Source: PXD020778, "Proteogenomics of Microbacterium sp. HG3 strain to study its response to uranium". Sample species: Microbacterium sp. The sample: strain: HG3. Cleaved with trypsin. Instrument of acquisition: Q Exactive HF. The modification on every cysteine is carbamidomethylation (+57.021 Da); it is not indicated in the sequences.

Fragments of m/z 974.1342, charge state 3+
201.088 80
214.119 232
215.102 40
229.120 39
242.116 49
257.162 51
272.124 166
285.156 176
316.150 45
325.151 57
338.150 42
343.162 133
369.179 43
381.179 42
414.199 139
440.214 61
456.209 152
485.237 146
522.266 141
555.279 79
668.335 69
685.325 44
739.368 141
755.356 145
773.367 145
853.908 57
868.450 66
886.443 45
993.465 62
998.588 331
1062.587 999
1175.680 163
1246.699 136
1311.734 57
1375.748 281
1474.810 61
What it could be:
1. AAAAEAAEVEVMAPMVATVDEARDFAER	0.90
Calculated monoisotopic mass: 2919.3743 Da
Precursor mass error: +2.2 ppm
Intensity explained: 29%
Bonds covered: 8 of 27
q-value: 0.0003
Observed mass: 2919.381 Da
Order not shown by the fragments: A7-E8, V9-A13, P14-D20, E21-D24, F25-R28
What each peak is: 522.266: y4, 993.465: y8, 853.908: y15(2+), 214.119: b3, 285.156: b4, 414.199: b5, 485.237: b6, 685.325: b8, 257.162: a4, 272.124: internal AAE, 343.162: internal AAAE
Another precursor seems to contribute: DVTGTVEAIPLIASSIM[Oxidation]SK, charge 2, m/z 974.52; its peaks: 215.102: b2, 316.150: b3, 381.179: y3, 739.368: y7, 773.367: b8, 1062.587: y10, 1375.748: y13, 1474.810: y14